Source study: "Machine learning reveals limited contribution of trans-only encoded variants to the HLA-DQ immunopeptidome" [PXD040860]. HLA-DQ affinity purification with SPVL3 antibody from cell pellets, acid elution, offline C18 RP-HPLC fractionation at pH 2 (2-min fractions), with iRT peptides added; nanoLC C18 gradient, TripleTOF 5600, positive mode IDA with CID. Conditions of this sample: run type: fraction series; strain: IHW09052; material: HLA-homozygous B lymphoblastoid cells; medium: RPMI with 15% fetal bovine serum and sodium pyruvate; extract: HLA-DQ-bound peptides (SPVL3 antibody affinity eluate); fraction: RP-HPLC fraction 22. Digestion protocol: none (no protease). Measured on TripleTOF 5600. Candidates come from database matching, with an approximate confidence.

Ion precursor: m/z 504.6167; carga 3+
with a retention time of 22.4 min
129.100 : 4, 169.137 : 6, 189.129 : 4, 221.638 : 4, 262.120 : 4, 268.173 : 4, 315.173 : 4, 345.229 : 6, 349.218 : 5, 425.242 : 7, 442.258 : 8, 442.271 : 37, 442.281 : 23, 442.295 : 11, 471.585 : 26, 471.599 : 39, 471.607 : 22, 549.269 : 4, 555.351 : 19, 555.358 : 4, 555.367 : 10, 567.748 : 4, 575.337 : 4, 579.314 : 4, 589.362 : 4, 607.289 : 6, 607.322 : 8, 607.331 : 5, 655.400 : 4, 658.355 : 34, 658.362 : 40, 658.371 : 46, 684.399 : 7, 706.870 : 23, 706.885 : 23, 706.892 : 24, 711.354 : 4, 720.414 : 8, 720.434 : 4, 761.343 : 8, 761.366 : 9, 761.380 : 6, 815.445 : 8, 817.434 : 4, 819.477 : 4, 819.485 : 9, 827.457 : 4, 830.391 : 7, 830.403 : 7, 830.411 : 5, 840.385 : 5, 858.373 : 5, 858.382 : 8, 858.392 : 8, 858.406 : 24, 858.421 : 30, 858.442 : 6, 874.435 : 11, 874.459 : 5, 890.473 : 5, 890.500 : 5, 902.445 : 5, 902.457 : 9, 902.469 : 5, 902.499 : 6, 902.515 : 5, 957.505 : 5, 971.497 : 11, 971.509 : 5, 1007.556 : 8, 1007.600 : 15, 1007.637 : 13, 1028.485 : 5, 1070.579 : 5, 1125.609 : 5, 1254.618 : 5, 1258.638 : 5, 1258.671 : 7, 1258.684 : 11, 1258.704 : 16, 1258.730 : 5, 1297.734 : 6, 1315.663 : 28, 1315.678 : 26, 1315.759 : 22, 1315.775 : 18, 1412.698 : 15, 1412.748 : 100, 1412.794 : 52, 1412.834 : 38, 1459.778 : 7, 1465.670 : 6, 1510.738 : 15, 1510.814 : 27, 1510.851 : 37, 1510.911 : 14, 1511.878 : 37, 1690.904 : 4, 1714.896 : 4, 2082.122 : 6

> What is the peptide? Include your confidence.
VPGSLRSMEIPGLR
Probability correct: 0.99

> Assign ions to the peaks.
{"y13": 1412.748, "y12^2": 658.362, "y4": 442.281, "y13^2": 706.885, "y11": 1258.684, "y7": 815.445, "y6": 684.399, "y3": 345.229, "b10": 1070.579, "y8": 902.469, "y4^2": 221.638, "y5": 555.358}

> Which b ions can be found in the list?
b10.

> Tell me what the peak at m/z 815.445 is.
m/z 815.445 represents y7, namely the last 7 residues (MEIPGLR), charge 1+.